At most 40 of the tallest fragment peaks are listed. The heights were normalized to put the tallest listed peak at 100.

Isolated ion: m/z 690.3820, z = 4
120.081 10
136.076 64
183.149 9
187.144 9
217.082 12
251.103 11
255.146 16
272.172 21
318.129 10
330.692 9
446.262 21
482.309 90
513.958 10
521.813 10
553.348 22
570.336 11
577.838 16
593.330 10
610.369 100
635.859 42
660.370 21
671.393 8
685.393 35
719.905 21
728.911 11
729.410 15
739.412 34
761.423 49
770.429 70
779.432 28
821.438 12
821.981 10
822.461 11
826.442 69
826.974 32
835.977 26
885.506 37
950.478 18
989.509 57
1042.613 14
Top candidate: LPHRPIINTPMVSTLVYSEGAPLPR
Est. probability: 0.99
Modifications: none; Molecular formula: C125H204N34O34S; Theoretical neutral mass: 2757.5000 Da; Mass error: -0.4 ppm; Bond coverage: 14 of 24; Protein: Cadherin EGF LAG seven-pass G-type receptor 1 (CELSR1, Q9NYQ6); Location: 2364-2388; Observed mass: 2757.499 Da; Residues whose order the peaks leave open: L1-T9, P22-L23, P24-R25
Assignments: 272.172 y2+ | 482.309 y4+ | 553.348 y5+ | 610.369 y6+ | 739.412 y7+ | 826.442 y8+ | 989.509 y9+ | 1042.613 b9+ | 521.813 b9++ | 570.336 b10++ | 635.859 b11++ | 685.393 b12++ | 728.911 b13++ | 779.432 b14++ | 835.977 b15++ | 885.506 b16++ | 255.146 y2-NH3+ | 719.905 b13-H2O++ | 770.429 b14-H2O++ | 826.974 b15-H2O++ | 183.149 a2+ | 217.082 int SE | 251.103 int YS | 136.076 immonium Y | 729.410 b13++ 13C

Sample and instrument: Sample from Homo sapiens. Proteolysis was carried out with trypsin. Tandem mass spectra were obtained by HCD.